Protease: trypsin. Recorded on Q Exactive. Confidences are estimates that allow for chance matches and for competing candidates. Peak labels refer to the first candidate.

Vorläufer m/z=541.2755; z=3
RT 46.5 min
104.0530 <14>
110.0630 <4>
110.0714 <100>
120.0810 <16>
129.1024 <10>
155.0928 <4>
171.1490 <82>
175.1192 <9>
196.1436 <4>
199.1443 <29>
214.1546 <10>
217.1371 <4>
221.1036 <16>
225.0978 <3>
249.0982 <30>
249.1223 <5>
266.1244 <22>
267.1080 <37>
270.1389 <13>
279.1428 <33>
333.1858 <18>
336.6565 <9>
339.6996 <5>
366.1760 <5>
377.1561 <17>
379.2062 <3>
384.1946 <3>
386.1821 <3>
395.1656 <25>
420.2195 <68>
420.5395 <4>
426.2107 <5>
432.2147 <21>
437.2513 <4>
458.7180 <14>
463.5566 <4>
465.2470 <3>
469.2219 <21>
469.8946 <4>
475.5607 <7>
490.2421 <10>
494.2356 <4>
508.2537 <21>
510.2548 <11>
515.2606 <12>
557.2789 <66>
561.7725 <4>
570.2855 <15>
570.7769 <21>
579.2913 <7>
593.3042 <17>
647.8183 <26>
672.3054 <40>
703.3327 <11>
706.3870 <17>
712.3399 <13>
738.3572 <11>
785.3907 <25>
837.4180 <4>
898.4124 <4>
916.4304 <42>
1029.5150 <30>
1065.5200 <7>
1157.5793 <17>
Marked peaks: 175.1192 is y1 | 333.1858 is y3 | 420.2195 is y4 | 557.2789 is y5 | 279.1428 is y5++ | 672.3054 is y6 | 336.6565 is y6++ | 785.3907 is y7 | 916.4304 is y8 | 458.7180 is y8++ | 1029.5150 is y9 | 515.2606 is y9++ | 1157.5793 is y10 | 579.2913 is y10++ | 647.8183 is y11++ | 432.2147 is y11+++ | 712.3399 is y12++ | 508.2537 is y13+++ | 199.1443 is b2 | 465.2470 is b4 | 593.3042 is b5 | 706.3870 is b6 | 270.1389 is y5-H2O++ | 384.1946 is y7-H2O++ | 898.4124 is y8-H2O | 570.2855 is y10-H2O++ | 570.7769 is y10-NH3++ | 703.3327 is y12-H2O++ | 171.1490 is a2 | 437.2513 is a4 | 225.0978 is HS internal | 249.0982 is EH-H2O internal | 266.1244 is HQ internal | 267.1080 is EH internal | 366.1760 is VEH internal | 377.1561 is EHQ-H2O internal | 379.2062 is HQI internal | 395.1656 is EHQ internal | 494.2356 is VEHQ internal | 104.0530 is imm(M) | 110.0714 is imm(H)
Top hit: VVEHQIMLDHSTGR
Est. probability: 0.99
Calculated mass: 1620.8042 Da
Matched intensity: 85%
Source protein: RRM domain-containing protein (SHCRBa_041_N14_R_160, A0A059Q1X3)
Position in protein: 212-225
Measured neutral mass: 1620.805 Da